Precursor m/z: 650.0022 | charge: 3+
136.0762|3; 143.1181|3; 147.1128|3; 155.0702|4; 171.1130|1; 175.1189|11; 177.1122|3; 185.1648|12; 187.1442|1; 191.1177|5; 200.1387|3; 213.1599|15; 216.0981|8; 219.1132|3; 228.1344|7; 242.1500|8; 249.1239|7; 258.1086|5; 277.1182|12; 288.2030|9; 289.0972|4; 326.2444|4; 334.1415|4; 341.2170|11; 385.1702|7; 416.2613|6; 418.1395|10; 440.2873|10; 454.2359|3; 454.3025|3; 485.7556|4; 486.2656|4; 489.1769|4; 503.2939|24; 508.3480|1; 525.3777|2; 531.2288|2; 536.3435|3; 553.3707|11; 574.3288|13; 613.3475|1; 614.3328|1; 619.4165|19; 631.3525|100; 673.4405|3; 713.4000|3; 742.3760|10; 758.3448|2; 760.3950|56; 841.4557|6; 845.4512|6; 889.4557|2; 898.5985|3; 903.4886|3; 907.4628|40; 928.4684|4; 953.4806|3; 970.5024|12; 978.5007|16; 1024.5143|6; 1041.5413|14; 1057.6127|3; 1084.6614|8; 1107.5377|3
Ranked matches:
1. VLLNIC(+57.02)QEAFEGASQLR: 0.99
Modifications: carbamidomethylation on C6; Chemical formula: C84H138N24O27S; Calculated mass: 1946.9884 Da; Intensity explained: 84%; Cleavages seen: 15 of 16; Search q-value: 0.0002
Annotation:
136.0762|3 = ?; 143.1181|3 = ?; 147.1128|3 = ?; 155.0702|4 = ?; 171.1130|1 = ?; 175.1189|11 = y1; 177.1122|3 = ?; 185.1648|12 = a2; 187.1442|1 = ?; 191.1177|5 = internal AF-28; 200.1387|3 = internal LN-28; 213.1599|15 = b2; 216.0981|8 = internal SQ; 219.1132|3 = internal AF; 228.1344|7 = internal LN; 242.1500|8 = internal QL; 249.1239|7 = internal FE-28; 258.1086|5 = internal QE; 277.1182|12 = internal FE; 288.2030|9 = y2; 289.0972|4 = internal C(+57.02)Q; 326.2444|4 = b3; 334.1415|4 = internal FEG; 341.2170|11 = internal LLN; 385.1702|7 = ?; 416.2613|6 = y3; 418.1395|10 = internal C(+57.02)QE; 440.2873|10 = b4; 454.2359|3 = y8(2+); 454.3025|3 = internal LLNI; 485.7556|4 = ?; 486.2656|4 = y4-17; 489.1769|4 = internal C(+57.02)QEA; 503.2939|24 = y4; 508.3480|1 = ?; 525.3777|2 = a5; 531.2288|2 = ?; 536.3435|3 = b5-17; 553.3707|11 = b5; 574.3288|13 = y5; 613.3475|1 = y6-18; 614.3328|1 = ?; 619.4165|19 = ?; 631.3525|100 = y6; 673.4405|3 = ?; 713.4000|3 = b6; 742.3760|10 = ?; 758.3448|2 = ?; 760.3950|56 = y7; 841.4557|6 = b7; 845.4512|6 = ?; 889.4557|2 = y8-18; 898.5985|3 = ?; 903.4886|3 = ?; 907.4628|40 = y8; 928.4684|4 = ?; 953.4806|3 = b8-17; 970.5024|12 = b8; 978.5007|16 = y9; 1024.5143|6 = b9-17; 1041.5413|14 = b9; 1057.6127|3 = ?; 1084.6614|8 = ?; 1107.5377|3 = y10

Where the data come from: In terms of species, the sample is from Arabidopsis thaliana. Roots labeled with 150 µM biotin for 1 h; streptavidin bead enrichment of biotinylated proteins, SDS-PAGE in-gel trypsin digest, C18 StageTip cleanup; nanoLC-MS/MS on Q Exactive HF, DDA top10 HCD. Sample details: strain: Col-0; material: root; treatment: biotin 150 µM, 1 h; extract: streptavidin pull-down of biotinylated proteins. Proteins were subjected to digestion with trypsin. MS used: Q Exactive HF. Fragment peaks have been charge-reduced to 1+ wherever their charge could be determined.